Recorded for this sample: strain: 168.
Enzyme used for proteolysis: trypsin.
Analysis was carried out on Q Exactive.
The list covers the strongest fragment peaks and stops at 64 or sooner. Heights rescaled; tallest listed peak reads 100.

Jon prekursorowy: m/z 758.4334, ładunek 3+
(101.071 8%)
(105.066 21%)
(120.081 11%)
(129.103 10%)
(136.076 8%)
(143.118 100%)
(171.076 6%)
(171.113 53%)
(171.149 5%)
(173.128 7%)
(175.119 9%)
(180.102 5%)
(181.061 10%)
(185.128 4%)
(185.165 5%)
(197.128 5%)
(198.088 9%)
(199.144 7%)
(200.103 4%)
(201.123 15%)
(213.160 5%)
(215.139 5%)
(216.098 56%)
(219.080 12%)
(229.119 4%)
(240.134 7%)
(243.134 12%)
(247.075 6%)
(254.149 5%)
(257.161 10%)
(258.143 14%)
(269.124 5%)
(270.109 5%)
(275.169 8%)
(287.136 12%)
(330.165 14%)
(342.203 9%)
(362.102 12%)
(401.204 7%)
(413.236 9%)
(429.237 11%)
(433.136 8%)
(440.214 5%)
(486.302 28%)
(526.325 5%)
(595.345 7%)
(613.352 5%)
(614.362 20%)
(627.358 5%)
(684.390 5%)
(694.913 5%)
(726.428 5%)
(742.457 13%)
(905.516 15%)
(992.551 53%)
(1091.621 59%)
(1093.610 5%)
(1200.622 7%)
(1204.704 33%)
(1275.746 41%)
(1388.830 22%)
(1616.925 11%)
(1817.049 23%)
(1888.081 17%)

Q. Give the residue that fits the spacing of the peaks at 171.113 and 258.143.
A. The match is serine (S): gap 87.030, residue mass 87.032.

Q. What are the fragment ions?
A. 101.07 -> imm. Q, 136.08 -> imm. Y, 143.12 -> a2, 171.11 -> b2, 173.13 -> internal-LS-CO, 175.12 -> y1, 185.13 -> internal-LA, 185.17 -> internal-VL-CO, 197.13 -> internal-IT-H2O, 198.09 -> internal-SQ-H2O, 200.10 -> internal-QA, 201.12 -> internal-LS, 213.16 -> internal-VL, 215.14 -> internal-IT, 216.10 -> internal-SQ, 229.12 -> internal-EV, 240.13 -> b3-H2O, 243.13 -> internal-LE, 257.16 -> internal-KQ, 258.14 -> b3, 269.12 -> internal-SQA-H2O, 287.14 -> internal-SQA, 330.17 -> internal-SLE, 342.20 -> internal-LEV, 401.20 -> internal-ASLE, 413.24 -> internal-EVLA, 429.24 -> internal-SLEV, 440.21 -> b5-NH3, 486.30 -> y4, 614.36 -> y5, 694.91 -> y12++, 742.46 -> y6, 905.52 -> y7, 992.55 -> y8, 1091.62 -> y9, 1204.70 -> y10, 1275.75 -> y11, 1388.83 -> y12, 1616.93 -> y14, 1817.05 -> y16, 1888.08 -> y17

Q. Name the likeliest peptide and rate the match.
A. GLSQASLEVLAIVSYKQPITR
Probability: 99%